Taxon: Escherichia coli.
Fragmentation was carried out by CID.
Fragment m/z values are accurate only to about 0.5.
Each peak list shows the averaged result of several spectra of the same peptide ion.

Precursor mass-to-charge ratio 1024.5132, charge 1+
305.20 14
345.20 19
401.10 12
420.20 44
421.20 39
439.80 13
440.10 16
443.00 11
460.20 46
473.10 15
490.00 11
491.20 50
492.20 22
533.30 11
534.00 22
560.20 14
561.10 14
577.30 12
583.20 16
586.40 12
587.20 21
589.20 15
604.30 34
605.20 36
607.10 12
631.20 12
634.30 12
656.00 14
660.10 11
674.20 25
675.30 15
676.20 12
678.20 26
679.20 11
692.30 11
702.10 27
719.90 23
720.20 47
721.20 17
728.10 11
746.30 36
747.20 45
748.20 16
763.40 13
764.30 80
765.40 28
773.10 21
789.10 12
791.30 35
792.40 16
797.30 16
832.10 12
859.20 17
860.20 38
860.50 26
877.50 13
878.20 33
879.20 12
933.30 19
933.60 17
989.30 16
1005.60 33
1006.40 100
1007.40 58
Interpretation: FIC[Carbamidomethyl]IADASK
Estimated confidence: 99%
Other possibilities: -
PTMs: carbamidomethylation on C3 | Formula: C45H73N11O14S | Matched intensity: 52% | Cleavages seen: 8 of 8 | Species: Escherichia coli | Stretches of unproven order: none
Peak assignments: {"y3": 305.20, "y4": 420.20, "y5": 491.20, "y6": 604.30, "y7": 764.30, "y8": 877.50, "b5": 605.20, "b6": 720.20, "b7": 791.30, "b8": 878.20, "y5-H2O": 473.10, "y7-H2O": 746.30, "y7-NH3": 747.20, "b5-H2O": 587.20, "b8-H2O": 860.20, "a5": 577.30, "a6": 692.30, "a7": 763.40, "precursor-H2O": 1006.40, "y5 iso1": 492.20, "b6 iso1": 721.20, "y7-NH3 iso1": 748.20, "y7 iso1": 765.40, "b7 iso1": 792.40, "b8 iso1": 879.20}